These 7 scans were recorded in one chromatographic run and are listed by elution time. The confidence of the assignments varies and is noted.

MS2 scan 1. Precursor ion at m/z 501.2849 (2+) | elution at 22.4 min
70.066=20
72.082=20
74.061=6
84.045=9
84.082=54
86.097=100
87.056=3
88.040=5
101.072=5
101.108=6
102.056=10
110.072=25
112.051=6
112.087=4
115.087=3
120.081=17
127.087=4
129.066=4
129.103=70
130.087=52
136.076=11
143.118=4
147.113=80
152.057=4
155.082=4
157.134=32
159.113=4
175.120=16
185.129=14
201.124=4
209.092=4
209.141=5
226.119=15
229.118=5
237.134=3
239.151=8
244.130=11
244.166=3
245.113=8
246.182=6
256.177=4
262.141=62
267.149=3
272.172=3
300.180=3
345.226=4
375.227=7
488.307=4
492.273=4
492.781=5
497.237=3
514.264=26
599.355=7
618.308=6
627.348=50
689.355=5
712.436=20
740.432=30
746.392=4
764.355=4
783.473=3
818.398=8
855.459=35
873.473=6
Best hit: VREELIDK
Estimated probability: 75%
Interpreted peaks: 86.097: Imm-L/I, 147.113: y1, 129.103: y1-H2O, 262.141: y2, 84.082: Imm-K-NH3, 130.087: y1-NH3, 627.348: b5, 855.459: b7, 740.432: b6, 514.264: b4, 712.436: a6, 72.082: Imm-V, 244.130: y2-H2O, 102.056: Imm-E, 84.045: Imm-E-H2O, 239.151: b2-NH3, 245.113: y2-NH3, 599.355: a5, 375.227: y3, 101.108: Imm-K, 88.040: Imm-D, 229.118: ID internal, 488.307: y4, 746.392: y6, 201.124: ID-CO internal, 112.087: Imm-R-NH3, 256.177: b2, 497.237: b4-NH3

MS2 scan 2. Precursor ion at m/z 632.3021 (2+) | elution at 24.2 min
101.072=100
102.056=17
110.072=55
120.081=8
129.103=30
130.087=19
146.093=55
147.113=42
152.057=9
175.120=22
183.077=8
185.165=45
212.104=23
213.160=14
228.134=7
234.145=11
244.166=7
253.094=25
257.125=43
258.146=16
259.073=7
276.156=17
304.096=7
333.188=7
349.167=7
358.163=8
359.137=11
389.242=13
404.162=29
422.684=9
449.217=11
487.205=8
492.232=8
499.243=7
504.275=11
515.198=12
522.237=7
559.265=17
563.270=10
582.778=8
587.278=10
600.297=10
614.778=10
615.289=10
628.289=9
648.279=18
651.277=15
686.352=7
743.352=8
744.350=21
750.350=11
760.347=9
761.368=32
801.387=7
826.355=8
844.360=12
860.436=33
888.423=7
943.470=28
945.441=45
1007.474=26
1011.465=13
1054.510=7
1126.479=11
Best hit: [Carbamidomethyl]-AQM[Oxidation]VQEDLEK
Estimated probability: 40%
Interpreted peaks: 101.072: a1, 257.125: b2, 147.113: y1, 860.436: y7, 761.368: y6, 129.103: y1-H2O, 404.162: b3, 943.470: y8-CH4SO, 1007.474: y8, 744.350: y6-NH3, 130.087: y1-NH3, 276.156: y2, 559.265: y9-H2O^2, 102.056: Imm-E, 258.146: y2-H2O, 389.242: y3, 600.297: precursor-CH4SO^2, 487.205: EDLE internal, 743.352: y6-H2O, 358.163: EDL internal

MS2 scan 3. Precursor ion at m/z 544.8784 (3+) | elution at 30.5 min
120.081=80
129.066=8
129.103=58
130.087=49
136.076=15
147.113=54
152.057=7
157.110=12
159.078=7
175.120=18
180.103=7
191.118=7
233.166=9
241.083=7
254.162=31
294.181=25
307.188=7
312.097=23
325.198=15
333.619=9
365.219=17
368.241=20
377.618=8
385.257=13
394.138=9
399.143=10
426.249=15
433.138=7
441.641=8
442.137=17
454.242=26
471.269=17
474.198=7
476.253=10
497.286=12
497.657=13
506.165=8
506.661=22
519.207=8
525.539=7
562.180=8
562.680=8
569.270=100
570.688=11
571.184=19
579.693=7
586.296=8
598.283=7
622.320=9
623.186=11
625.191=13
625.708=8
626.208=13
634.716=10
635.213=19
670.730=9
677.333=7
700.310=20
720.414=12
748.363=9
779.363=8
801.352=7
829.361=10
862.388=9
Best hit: RPAEDMEEEQAFK, carrying an iron(III) ion in place of three protons (+52.911 Da) at an undetermined site
Estimated probability: 90%
Interpreted peaks: 569.270: b5, 120.081: Imm-F, 129.103: y1-H2O, 147.113: y1, 130.087: y1-NH3, 254.162: b2, 454.242: b4, 294.181: y2, 700.310: b6, 365.219: y3, 325.198: b3, 426.249: a4, 476.253: y4-NH3, 622.320: y5, 625.708: b10-H2O^2, 307.188: b3-H2O

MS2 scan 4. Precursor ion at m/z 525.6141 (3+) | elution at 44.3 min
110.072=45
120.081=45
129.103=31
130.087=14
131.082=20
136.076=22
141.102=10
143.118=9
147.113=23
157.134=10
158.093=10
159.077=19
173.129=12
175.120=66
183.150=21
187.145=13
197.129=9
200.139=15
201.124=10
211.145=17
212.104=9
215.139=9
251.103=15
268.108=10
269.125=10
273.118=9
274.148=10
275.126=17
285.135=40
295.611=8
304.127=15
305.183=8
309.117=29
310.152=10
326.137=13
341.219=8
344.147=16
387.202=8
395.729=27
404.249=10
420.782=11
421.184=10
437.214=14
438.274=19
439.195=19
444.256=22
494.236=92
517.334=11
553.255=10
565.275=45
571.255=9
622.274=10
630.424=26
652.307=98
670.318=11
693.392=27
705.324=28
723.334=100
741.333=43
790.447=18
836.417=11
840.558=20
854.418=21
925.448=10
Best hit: PGPYSSVPPPSAPPPK
Estimated probability: 90%
Interpreted peaks: 129.103: y1-H2O, 395.729: y8^2, 693.392: y7, 147.113: y1, 136.076: Imm-Y, 444.256: y9^2, 438.274: y4, 790.447: y8, 130.087: y1-NH3, 670.318: b7-H2O, 571.255: b6-H2O, 341.219: y3

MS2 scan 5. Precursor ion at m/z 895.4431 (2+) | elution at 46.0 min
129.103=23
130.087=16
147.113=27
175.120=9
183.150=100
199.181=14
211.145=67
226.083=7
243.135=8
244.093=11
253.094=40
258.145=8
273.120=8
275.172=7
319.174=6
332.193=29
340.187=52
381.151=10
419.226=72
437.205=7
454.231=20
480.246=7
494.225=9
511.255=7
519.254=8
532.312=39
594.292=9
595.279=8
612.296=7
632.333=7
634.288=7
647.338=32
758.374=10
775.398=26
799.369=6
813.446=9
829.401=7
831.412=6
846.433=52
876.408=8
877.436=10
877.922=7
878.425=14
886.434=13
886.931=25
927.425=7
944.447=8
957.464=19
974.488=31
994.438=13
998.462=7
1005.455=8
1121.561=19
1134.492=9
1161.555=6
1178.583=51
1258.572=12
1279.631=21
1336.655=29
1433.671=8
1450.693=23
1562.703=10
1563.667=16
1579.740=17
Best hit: PLENGTGFQAQDISGQK
Estimated probability: 99%
Interpreted peaks: 183.150: a2, 419.226: y4, 211.145: b2, 846.433: y8, 340.187: b3, 1178.583: y11, 532.312: y5, 647.338: y6, 974.488: y9, 332.193: y3, 1336.655: y13, 147.113: y1, 775.398: y7, 886.931: precursor-NH3^2, 129.103: y1-H2O, 1450.693: y14, 1279.631: y12, 454.231: b4, 1121.561: y10, 957.464: y9-NH3, 1579.740: y15, 130.087: y1-NH3, 886.434: precursor-H2O^2, 1258.572: b12, 244.093: EN internal, 758.374: y7-NH3, 1562.703: y15-NH3, 594.292: b6-H2O, 494.225: b5-NH3, 595.279: b6-NH3, 258.145: y2-NH3, 944.447: b9, 243.135: LE internal, 273.120: NGT internal, 1433.671: y14-NH3, 275.172: y2, 437.205: b4-NH3, 511.255: b5, 612.296: b6, 829.401: y8-NH3, 226.083: EN-H2O internal, 927.425: b9-NH3, 998.462: b10-NH3, 799.369: b8-NH3, 1161.555: y11-NH3

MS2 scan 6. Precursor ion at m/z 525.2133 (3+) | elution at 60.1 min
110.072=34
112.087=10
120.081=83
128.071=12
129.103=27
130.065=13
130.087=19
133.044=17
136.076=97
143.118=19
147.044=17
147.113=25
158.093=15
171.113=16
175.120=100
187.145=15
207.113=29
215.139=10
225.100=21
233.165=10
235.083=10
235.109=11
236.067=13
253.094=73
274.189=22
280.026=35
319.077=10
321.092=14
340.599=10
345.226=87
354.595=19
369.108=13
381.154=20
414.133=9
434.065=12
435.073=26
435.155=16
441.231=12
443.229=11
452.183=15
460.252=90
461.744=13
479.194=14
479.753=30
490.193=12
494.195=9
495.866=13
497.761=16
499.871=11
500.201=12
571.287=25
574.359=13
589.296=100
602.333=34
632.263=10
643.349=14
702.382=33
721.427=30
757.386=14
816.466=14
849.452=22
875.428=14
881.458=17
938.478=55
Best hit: DHQYQFLEDAVR with an iron(III) ion in place of three protons (+52.911 Da); the site is not settled
Estimated probability: 90%
Interpreted peaks: 589.296: y5, 175.120: y1, 136.076: Imm-Y, 460.252: y4, 345.226: y3, 120.081: Imm-F, 110.072: Imm-H, 702.382: y6, 571.287: y5-H2O, 274.189: y2, 849.452: y7, 143.118: AV-CO internal, 171.113: AV internal, 158.093: y1-NH3, 434.065: b3, 443.229: y4-NH3, 112.087: Imm-R-NH3

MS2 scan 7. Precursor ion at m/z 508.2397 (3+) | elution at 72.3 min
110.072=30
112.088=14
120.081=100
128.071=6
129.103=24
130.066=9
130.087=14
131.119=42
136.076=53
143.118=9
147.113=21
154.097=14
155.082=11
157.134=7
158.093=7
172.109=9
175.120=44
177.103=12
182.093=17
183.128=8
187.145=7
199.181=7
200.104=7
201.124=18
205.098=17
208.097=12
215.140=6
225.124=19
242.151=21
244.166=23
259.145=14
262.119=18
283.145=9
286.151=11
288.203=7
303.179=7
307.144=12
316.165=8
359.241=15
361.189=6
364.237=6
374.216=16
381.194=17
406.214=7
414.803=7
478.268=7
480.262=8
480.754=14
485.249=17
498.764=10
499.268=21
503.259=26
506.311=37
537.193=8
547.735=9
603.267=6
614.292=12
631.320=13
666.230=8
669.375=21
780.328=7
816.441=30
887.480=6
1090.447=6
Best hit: LQELELLQEAQR plus an iron(III) ion in place of three protons (+52.911 Da), site not determined
Estimated probability: 90%
Interpreted peaks: 175.120: y1, 503.259: y4, 242.151: b2, 225.124: b2-NH3, 485.249: y4-H2O, 374.216: y3, 112.088: Imm-R-NH3, 631.320: y5, 614.292: y5-NH3, 286.151: y2-NH3, 666.230: b5, 537.193: b4, 316.165: y5^2, 303.179: y2, 158.093: y1-NH3

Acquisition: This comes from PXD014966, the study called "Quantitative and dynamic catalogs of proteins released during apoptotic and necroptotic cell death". Sample species: Homo sapiens. Digest: trypsin. The technique used to fragment the peptides was HCD.